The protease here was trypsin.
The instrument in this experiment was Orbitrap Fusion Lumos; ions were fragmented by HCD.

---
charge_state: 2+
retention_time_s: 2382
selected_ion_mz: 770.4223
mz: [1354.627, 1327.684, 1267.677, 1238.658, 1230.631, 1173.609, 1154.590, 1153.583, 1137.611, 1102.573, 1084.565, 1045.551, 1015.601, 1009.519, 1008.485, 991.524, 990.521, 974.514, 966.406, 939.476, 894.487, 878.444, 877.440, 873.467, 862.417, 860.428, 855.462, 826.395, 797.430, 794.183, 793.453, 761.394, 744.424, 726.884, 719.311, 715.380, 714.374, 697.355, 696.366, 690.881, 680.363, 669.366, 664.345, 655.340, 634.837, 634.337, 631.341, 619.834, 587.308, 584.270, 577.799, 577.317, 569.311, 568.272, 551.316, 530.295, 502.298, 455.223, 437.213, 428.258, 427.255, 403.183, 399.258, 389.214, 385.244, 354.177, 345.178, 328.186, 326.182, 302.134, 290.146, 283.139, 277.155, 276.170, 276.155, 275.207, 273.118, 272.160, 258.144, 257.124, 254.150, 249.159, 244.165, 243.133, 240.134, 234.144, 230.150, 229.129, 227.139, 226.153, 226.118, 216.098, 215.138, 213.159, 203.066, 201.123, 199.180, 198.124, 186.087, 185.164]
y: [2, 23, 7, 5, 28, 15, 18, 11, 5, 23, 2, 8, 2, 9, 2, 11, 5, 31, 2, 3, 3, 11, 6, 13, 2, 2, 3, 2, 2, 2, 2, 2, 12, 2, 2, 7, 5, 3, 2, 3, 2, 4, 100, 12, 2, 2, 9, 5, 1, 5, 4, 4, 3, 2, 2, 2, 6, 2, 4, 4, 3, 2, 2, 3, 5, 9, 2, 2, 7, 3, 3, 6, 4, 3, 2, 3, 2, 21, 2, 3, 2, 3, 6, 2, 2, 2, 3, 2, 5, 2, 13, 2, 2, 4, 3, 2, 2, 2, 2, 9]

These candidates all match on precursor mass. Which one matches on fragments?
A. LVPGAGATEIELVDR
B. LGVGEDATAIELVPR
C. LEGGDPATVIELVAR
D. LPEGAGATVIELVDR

Best fit: A
Looking at matched b and y ions, we get 15 for A, 0 for B, 1 for C and 6 for D.

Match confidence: confident
Fragment matches: {"y13^2+": 664.345, "y8": 974.514, "y12": 1230.631, "y13": 1327.684, "y10": 1102.573, "y11": 1173.609, "int(PGA)": 226.118, "y7": 873.467, "y13-18^2+": 655.340, "y6": 744.424, "a2": 185.164, "int(PGAGA)": 354.177, "y5": 631.341, "y9": 1045.551, "int(PGAG)": 283.139, "y4": 502.298, "b2": 213.159, "y2": 290.146, "y3": 389.214, "int(ATE)": 302.134, "int(GAGA)": 257.124, "y7-18": 855.462, "int(GAG)": 186.087, "int(VPG)": 254.150, "int(PGAGAT)": 455.223, "int(EI)": 243.133, "int(EI-28)": 215.138, "y10-18": 1084.565, "int(LVD)": 328.186, "y2-17": 273.118, "y11^2+": 587.308}